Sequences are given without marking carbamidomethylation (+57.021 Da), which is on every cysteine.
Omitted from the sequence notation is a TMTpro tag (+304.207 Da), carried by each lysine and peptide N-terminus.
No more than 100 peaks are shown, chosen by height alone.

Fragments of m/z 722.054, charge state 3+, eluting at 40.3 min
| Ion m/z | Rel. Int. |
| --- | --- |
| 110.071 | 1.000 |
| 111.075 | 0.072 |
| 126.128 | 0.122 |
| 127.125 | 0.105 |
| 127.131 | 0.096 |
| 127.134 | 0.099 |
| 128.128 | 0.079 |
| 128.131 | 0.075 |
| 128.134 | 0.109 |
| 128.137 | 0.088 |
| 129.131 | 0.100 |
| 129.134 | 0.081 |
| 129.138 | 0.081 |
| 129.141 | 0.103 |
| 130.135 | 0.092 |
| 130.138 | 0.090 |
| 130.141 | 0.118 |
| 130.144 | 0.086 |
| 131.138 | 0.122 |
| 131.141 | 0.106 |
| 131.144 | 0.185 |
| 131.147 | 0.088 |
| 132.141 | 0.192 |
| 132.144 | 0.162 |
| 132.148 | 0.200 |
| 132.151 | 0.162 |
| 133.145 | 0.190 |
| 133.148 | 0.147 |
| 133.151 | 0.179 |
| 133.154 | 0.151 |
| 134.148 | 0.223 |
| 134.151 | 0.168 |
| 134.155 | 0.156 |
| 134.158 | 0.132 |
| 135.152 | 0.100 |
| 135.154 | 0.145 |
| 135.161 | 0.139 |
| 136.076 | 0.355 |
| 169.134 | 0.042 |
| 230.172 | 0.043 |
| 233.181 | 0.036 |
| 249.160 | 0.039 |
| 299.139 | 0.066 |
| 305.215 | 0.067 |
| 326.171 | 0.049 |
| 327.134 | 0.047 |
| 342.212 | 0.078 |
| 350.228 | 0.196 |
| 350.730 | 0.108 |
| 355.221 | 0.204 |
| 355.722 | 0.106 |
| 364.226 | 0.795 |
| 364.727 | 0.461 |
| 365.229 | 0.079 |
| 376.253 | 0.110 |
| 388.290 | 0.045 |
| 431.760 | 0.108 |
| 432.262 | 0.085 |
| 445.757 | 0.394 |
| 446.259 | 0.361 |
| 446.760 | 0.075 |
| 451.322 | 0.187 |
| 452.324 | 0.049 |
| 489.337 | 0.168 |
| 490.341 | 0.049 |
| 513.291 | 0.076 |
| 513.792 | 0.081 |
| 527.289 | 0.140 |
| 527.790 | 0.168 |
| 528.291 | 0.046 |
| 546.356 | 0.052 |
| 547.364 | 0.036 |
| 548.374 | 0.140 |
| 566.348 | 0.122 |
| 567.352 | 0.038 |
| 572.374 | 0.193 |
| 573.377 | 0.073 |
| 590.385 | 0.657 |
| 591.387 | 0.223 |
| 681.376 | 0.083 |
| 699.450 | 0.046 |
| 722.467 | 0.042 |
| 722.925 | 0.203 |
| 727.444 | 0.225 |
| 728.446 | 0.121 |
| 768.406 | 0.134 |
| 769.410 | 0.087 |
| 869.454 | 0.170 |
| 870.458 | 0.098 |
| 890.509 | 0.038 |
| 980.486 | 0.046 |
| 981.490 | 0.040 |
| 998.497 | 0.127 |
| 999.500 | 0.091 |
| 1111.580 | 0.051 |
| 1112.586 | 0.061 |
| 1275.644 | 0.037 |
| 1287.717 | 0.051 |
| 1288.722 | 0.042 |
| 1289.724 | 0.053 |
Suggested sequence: AITHYYIETSDDK
Reliability: confident
Competing matches: -
Molecular formula: C85[13C]14H152N18[15N]4O31 | Bond coverage: 12 of 12 | Protein: FHF complex subunit HOOK interacting protein 2A (FHIP2A, Q5W0V3) | Position in protein: 32-44 | Organism: Homo sapiens | Precursor neutral mass: 2163.140 Da
Peak identities: 110.071 = Imm-H, 111.075 = Imm-H 13C, 126.128 = reporter ion, 127.125 = reporter ion, 127.131 = reporter ion, 127.134 = reporter ion, 128.128 = reporter ion, 128.131 = reporter ion, 128.134 = reporter ion, 128.137 = reporter ion, 129.131 = reporter ion, 129.134 = reporter ion, 129.138 = reporter ion, 129.141 = reporter ion, 130.135 = reporter ion, 130.138 = reporter ion, 130.141 = reporter ion, 130.144 = reporter ion, 131.138 = reporter ion, 131.141 = reporter ion, 131.144 = reporter ion, 131.147 = reporter ion, 132.141 = reporter ion, 132.144 = reporter ion, 132.148 = reporter ion, 132.151 = reporter ion, 133.145 = reporter ion, 133.148 = reporter ion, 133.151 = reporter ion, 133.154 = reporter ion, 134.148 = reporter ion, 134.151 = reporter ion, 134.155 = reporter ion, 134.158 = reporter ion, 135.152 = reporter ion, 135.154 = reporter ion, 135.161 = reporter ion, 136.076 = Imm-Y, 299.139 = int(YY-CO), 305.215 = whole tag, 327.134 = int(YY), 355.221 = b(4)-H2O++, 355.722 = b(4)-H2O++ 13C, 364.226 = b(4)++, 364.727 = b(4)++ 13C, 365.229 = b(4)++ 13C2, 376.253 = b(1), 445.757 = b(5)++, 446.259 = b(5)++ 13C, 446.760 = b(5)++ 13C2, 451.322 = y(1), 452.324 = y(1) 13C, 489.337 = b(2), 490.341 = b(2) 13C, 527.289 = b(6)++, 527.790 = b(6)++ 13C, 528.291 = b(6)++ 13C2, 566.348 = y(2), 567.352 = y(2) 13C, 572.374 = b(3)-H2O, 573.377 = b(3)-H2O 13C, 590.385 = b(3), 591.387 = b(3) 13C, 681.376 = y(3), 699.450 = a(4), 727.444 = b(4), 728.446 = b(4) 13C, 768.406 = y(4), 769.410 = y(4) 13C, 869.454 = y(5), 870.458 = y(5) 13C, 890.509 = b(5), 980.486 = y(6)-H2O, 981.490 = y(6)-H2O 13C, 998.497 = y(6), 999.500 = y(6) 13C, 1111.580 = y(7), 1112.586 = y(7) 13C

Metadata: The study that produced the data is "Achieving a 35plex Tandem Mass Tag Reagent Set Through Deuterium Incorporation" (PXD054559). This sample is of Homo sapiens origin. Recorded for this sample: material: cells. The peptides come from proteins digested with trypsin. The experiment used HCD for fragmentation.